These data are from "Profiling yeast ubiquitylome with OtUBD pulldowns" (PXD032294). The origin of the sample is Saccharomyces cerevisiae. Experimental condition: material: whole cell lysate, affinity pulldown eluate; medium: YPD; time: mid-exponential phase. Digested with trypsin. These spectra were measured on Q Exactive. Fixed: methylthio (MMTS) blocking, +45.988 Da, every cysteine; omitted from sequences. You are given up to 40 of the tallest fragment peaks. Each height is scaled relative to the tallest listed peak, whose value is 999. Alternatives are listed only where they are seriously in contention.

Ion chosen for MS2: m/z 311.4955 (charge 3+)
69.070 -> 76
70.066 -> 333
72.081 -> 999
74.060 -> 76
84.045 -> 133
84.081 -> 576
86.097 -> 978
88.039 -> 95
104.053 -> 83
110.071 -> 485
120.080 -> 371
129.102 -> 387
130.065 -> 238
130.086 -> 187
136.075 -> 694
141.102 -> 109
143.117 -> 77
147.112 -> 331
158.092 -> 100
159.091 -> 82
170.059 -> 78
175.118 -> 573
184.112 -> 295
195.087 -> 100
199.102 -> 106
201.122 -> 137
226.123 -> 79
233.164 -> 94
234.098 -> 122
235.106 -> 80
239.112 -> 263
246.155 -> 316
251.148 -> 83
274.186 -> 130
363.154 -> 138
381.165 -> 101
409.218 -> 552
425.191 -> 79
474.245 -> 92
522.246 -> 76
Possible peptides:
- HTWVYAR (prob. 98%)
Mods: none | Formula: C44H61N13O10 | Error: -1.9 ppm | Share of listed intensity explained: 43% | Bond coverage: 5 of 6 | Protein's organism: Saccharomyces cerevisiae | Measured neutral mass: 931.465 Da | Residues whose order the peaks leave open: H1-T2
Labelled peaks: [(175.118, "y1"), (246.155, "y2"), (409.218, "y3"), (239.112, "b2"), (425.191, "b3"), (158.092, "y1-NH3"), (235.106, "int YA"), (72.081, "imm. V"), (74.060, "imm. T"), (110.071, "imm. H"), (136.075, "imm. Y"), (159.091, "imm. W")]